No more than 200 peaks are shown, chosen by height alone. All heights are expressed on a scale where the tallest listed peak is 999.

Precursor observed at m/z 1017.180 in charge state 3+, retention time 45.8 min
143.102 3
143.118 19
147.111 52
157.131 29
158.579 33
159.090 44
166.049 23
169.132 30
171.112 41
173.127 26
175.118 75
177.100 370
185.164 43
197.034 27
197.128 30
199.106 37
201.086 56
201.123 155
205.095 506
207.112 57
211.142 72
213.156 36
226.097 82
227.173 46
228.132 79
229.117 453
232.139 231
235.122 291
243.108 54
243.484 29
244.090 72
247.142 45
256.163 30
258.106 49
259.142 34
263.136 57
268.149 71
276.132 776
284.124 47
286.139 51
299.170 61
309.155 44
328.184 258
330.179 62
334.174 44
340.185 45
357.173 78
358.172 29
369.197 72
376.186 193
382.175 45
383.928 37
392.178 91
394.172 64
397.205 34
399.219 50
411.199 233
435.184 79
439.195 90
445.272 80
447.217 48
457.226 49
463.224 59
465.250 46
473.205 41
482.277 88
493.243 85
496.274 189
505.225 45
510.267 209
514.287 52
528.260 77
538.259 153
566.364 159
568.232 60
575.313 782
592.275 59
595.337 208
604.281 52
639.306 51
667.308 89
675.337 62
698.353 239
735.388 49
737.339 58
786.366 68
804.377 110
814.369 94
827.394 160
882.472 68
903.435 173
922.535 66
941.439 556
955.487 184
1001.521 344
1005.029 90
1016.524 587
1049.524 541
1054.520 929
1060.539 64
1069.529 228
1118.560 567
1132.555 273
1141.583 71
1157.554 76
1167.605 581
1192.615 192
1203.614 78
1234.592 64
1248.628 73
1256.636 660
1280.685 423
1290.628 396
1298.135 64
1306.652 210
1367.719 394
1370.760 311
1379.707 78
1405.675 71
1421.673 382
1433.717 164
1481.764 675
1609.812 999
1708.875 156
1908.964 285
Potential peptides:
- GFAYVEFVEVEAVQNSLILNESELHGR 0.99
Modified residues: none
Elemental formula: C137H209N35O44
Calculated mass: 3048.5193 Da
Explained intensity: 55%
Observed mass: 3048.518 Da
Order not fixed by the main ion series: G1-F2, V8-V10, E11-A12, S22-E23
Ions assigned:
y14 1609.812
y9 1054.520
b3 276.132
y13 1481.764
y22++ 1256.636
y10 1167.605
y8 941.439
b2 205.095
internal VE 229.117
y11 1280.685
y12 1367.719
a2 177.100
y17 1908.964
internal VEV 328.184
y6 698.353
a4 411.199
y2 232.139
a5 510.267
internal VEF 376.186
y7 827.394
y15 1708.875
internal SL 201.123
b5 538.259
b7 814.369
internal YVE 392.178
b4 439.195
b6 667.308
y4 482.277
internal VQ 228.132
internal LNE 357.173
y1 175.118
y3 369.197
internal NE 244.090
internal AVQ 299.170
internal YV 263.136
internal EA 201.086
internal QN 243.108
a6 639.306
internal VEAV 399.219
internal VEVE 457.226
y4-NH3 465.250
internal LI 227.173
internal FV 247.142
internal EFVE 505.225
internal FAY 382.175
internal AYV 334.174
internal AV 171.112
internal VEF-H2O 358.172
internal SL-CO 173.127
internal AV-CO 143.118

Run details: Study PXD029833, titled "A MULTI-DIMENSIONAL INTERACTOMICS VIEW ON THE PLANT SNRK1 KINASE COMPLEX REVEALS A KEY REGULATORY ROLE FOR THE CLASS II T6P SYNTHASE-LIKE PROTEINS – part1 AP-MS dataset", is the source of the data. Sampled organism(s): Arabidopsis thaliana. Protein cleavage by trypsin.